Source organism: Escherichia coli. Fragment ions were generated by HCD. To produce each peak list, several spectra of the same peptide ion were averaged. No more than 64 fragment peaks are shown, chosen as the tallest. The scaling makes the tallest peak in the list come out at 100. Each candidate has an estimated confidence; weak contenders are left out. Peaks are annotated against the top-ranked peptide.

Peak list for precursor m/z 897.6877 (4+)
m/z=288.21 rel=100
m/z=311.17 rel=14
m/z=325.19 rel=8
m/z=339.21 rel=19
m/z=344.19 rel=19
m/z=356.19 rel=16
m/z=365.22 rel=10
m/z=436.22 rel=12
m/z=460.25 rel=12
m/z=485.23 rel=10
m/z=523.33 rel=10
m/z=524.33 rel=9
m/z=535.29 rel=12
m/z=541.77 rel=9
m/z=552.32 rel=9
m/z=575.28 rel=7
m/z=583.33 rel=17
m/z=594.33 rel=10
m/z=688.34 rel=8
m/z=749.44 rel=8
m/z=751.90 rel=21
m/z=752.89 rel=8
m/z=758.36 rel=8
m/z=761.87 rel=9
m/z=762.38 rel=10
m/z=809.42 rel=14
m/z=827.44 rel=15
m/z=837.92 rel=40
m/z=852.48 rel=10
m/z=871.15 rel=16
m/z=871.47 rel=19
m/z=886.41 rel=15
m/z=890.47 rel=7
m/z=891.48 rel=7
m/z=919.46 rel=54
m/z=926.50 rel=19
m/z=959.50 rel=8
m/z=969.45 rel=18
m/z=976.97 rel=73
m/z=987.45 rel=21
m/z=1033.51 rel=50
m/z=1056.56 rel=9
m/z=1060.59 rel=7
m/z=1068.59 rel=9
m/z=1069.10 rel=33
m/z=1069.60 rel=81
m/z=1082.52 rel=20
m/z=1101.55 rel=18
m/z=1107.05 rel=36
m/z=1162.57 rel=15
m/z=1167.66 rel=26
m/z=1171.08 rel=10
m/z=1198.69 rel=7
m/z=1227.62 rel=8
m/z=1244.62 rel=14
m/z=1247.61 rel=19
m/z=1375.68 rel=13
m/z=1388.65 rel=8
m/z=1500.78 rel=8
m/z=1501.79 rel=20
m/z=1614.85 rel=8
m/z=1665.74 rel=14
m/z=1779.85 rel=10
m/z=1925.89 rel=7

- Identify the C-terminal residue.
  Arginine, R.

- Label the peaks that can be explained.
  288.21: y2 +IR | 460.25: y4 +GD | 575.28: y5 +D | 959.50: y8 +LRD | 751.90: y13++ | 809.42: y14++ +D | 837.92: y15++ +G | 919.46: y16++ +Y | 976.97: y17++ +D | 1033.51: y18++ +L | 1107.05: y19++ +F | 1171.08: y20++ +Q | 1244.62: y21++ +F | 758.36: b7 | 886.41: b8 +Q | 987.45: b9 +T | 1247.61: b11 +LF | 1375.68: b12 +Q | 688.34: b12++ | 761.87: b13++ +F | 1162.57: y20-NH3++ | 969.45: b9-H2O | 485.23: b9-H2O++ | 1082.52: b10-H2O | 541.77: b10-H2O++ | 762.38: b13++ 13C

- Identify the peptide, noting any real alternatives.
  #1 ADGYHTLQTLFQFLDYGDTISIELRDDGDIR	secure

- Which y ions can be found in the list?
  y2, y4, y5, y8, y13, y14, y15, y16, y17, y18, y19, y20 and y21.